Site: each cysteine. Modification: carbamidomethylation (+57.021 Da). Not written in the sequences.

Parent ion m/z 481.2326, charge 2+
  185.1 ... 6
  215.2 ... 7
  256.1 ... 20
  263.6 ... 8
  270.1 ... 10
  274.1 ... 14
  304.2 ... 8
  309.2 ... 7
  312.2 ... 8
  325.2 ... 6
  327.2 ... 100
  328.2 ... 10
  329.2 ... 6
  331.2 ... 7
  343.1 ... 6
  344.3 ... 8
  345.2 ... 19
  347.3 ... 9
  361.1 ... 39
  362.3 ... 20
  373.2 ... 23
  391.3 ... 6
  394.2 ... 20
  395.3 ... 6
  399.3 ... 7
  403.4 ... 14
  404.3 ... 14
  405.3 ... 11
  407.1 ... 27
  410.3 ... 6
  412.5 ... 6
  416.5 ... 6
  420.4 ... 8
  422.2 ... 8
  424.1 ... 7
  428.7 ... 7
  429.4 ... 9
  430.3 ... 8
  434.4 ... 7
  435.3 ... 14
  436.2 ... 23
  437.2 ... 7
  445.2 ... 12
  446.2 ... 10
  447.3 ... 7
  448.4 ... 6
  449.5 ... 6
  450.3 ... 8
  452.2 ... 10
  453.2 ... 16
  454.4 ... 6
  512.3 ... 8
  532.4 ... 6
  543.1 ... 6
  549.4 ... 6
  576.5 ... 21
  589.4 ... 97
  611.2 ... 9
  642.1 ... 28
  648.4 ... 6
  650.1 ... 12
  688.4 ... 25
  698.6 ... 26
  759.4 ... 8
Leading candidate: DSAVGEVER (almost certain, 99%)
Chemical formula: C38H64N12O17
Calculated mass: 960.4512 Da
Precursor error: -0.6 ppm
Backbone bonds with an ion: 6 of 8
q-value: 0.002
Order taken from the database: D1-S2, E8-R9
Peaks accounted for:
  185.1 ... 6 b2-H2O
  215.2 ... 7 unassigned
  256.1 ... 20 b3-H2O
  263.6 ... 8 unassigned
  270.1 ... 10 unassigned
  274.1 ... 14 b3
  304.2 ... 8 y2
  309.2 ... 7 unassigned
  312.2 ... 8 unassigned
  325.2 ... 6 unassigned
  327.2 ... 100 unassigned
  328.2 ... 10 unassigned
  329.2 ... 6 unassigned
  331.2 ... 7 unassigned
  343.1 ... 6 unassigned
  344.3 ... 8 unassigned
  345.2 ... 19 unassigned
  347.3 ... 9 unassigned
  361.1 ... 39 unassigned
  362.3 ... 20 unassigned
  373.2 ... 23 b4
  391.3 ... 6 unassigned
  394.2 ... 20 unassigned
  395.3 ... 6 unassigned
  399.3 ... 7 unassigned
  403.4 ... 14 y3
  404.3 ... 14 unassigned
  405.3 ... 11 unassigned
  407.1 ... 27 unassigned
  410.3 ... 6 unassigned
  412.5 ... 6 unassigned
  416.5 ... 6 unassigned
  420.4 ... 8 unassigned
  422.2 ... 8 unassigned
  424.1 ... 7 unassigned
  428.7 ... 7 unassigned
  429.4 ... 9 unassigned
  430.3 ... 8 unassigned
  434.4 ... 7 unassigned
  435.3 ... 14 unassigned
  436.2 ... 23 unassigned
  437.2 ... 7 unassigned
  445.2 ... 12 unassigned
  446.2 ... 10 unassigned
  447.3 ... 7 unassigned
  448.4 ... 6 unassigned
  449.5 ... 6 unassigned
  450.3 ... 8 unassigned
  452.2 ... 10 unassigned
  453.2 ... 16 unassigned
  454.4 ... 6 unassigned
  512.3 ... 8 unassigned
  532.4 ... 6 y4
  543.1 ... 6 unassigned
  549.4 ... 6 unassigned
  576.5 ... 21 unassigned
  589.4 ... 97 y5
  611.2 ... 9 unassigned
  642.1 ... 28 unassigned
  648.4 ... 6 unassigned
  650.1 ... 12 unassigned
  688.4 ... 25 y6
  698.6 ... 26 unassigned
  759.4 ... 8 y7

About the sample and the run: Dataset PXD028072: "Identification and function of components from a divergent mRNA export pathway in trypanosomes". The sample originates from Trypanosoma cruzi Dm28c. Recorded for this sample: strain: Dm28c; genotype: wild type. Proteins were subjected to digestion with trypsin. The measurements were made on LTQ Orbitrap XL ETD. Fragment masses are of low resolution, good to about 0.5 m/z.